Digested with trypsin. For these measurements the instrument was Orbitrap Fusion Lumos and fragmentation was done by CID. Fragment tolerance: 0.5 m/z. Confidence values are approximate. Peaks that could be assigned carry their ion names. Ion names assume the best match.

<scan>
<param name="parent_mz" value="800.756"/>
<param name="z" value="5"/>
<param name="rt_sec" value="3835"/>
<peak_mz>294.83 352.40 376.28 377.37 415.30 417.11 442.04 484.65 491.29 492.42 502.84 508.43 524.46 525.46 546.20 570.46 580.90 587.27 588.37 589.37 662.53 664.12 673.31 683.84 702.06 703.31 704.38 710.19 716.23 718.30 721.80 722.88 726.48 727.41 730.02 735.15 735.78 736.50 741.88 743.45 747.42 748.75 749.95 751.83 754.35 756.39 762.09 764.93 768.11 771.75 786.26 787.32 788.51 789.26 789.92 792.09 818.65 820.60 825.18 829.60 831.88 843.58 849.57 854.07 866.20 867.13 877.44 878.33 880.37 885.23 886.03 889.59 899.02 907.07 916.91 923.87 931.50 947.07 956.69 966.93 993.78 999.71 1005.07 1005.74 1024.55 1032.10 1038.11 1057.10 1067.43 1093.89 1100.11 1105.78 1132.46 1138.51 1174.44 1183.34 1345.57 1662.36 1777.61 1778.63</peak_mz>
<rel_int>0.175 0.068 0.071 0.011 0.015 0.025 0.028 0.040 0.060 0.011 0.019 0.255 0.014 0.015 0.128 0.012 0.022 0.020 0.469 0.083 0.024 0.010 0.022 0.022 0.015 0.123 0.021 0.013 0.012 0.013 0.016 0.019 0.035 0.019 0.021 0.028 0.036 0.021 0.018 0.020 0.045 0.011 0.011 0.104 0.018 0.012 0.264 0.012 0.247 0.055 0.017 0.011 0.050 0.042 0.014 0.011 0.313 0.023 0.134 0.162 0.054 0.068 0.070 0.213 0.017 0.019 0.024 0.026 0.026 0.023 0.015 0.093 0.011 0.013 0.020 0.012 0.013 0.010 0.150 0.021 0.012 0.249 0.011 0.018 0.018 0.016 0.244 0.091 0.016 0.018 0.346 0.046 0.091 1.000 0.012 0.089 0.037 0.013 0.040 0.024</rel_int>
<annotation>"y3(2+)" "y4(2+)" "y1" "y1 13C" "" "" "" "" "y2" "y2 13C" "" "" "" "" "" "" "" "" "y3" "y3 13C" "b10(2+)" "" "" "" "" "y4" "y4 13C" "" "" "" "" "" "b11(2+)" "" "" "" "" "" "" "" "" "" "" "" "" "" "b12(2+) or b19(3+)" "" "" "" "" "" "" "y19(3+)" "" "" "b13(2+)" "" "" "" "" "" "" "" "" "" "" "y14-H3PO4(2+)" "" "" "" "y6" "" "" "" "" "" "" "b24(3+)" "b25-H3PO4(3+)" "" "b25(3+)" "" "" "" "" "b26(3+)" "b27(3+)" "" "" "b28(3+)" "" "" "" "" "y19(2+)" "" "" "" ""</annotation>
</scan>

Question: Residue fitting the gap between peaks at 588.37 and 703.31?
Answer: A residue mass of 115.03, that of aspartate (D), matches the observed gap of 114.94.

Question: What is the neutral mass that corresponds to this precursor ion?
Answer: Neutral mass: 3998.744 Da; formula: (m/z − 1.00728) × 5.

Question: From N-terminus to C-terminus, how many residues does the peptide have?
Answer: Peptide length = 32 residues.

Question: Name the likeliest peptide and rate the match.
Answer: (+229.16)-M(+15.99)LPHAPGVQM(+15.99)QAIPEDAVHEDS(+79.97)GDEDGEDPDK(+229.16) (98%)

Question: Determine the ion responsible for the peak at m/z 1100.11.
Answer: m/z 1100.11: b28(3+), the first 28 residues (MLPHAPGVQMQAIPEDAVHEDSGDEDGE), charge 3+.

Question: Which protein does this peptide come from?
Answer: Histone deacetylase 2 (HDAC2, Q92769), residues 373 to 404.